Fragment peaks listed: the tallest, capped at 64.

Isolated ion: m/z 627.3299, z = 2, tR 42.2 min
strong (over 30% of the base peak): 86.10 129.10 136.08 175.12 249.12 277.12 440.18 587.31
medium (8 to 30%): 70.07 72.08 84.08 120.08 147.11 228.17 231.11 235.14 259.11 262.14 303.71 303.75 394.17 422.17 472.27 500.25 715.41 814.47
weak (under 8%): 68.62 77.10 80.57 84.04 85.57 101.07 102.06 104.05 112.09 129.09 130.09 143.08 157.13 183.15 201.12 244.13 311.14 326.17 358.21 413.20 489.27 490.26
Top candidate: EFYVKPSVER (confident, 99%)
Formula: C58H88N14O17
Calculated monoisotopic mass: 1252.6452 Da
Precursor mass error: +0.0 ppm
Bonds covered: 6 of 9
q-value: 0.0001
Neutral mass: 1252.645 Da
Stretches of unproven order: E1-F2, S7-E9
Fragment matches: y1 (175.12); y4 (490.26); y5 (587.31); y6 (715.41); y6++ (358.21); y7 (814.47); y8++ (489.27); b2 (277.12); b3 (440.18); b2-H2O (259.11); b3-H2O (422.17); a1 (102.06); a2 (249.12); int VK (228.17); int FY (311.14); int PSVE (413.20); P immonium (70.07); V immonium (72.08); E-H2O immonium (84.04); K-NH3 immonium (84.08); R-NH3 immonium (112.09); F immonium (120.08); Y immonium (136.08)

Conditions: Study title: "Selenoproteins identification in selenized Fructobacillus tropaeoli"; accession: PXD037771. Organism(s): Fructobacillus tropaeoli. The protein sample was treated with trypsin for digestion. Instrument: Q Exactive HF, HCD.